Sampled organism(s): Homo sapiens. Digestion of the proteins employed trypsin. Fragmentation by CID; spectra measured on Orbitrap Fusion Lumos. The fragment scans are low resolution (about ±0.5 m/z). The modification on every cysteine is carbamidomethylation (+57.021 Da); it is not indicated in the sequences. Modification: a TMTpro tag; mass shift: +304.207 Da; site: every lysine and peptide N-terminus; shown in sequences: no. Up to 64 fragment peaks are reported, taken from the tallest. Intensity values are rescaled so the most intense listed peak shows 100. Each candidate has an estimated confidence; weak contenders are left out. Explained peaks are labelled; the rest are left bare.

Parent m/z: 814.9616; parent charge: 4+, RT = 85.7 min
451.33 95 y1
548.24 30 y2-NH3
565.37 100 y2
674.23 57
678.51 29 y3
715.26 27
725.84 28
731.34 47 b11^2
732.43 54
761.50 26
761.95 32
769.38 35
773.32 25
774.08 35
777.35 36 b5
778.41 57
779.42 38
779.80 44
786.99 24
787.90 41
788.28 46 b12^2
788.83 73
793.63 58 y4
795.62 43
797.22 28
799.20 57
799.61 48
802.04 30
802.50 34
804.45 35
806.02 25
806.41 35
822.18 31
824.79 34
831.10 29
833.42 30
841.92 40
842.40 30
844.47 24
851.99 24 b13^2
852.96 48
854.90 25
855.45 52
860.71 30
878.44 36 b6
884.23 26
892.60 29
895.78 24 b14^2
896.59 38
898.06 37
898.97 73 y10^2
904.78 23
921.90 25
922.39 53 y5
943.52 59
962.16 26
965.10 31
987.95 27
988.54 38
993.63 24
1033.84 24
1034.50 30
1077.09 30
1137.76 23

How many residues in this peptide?
Residue count: 21.

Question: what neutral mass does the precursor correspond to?
3255.817 Da, found by subtracting 1.00728 from the m/z and multiplying the difference by 4.

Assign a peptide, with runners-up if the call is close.
SNASLTNNQNLIQSLKEDLNK 99%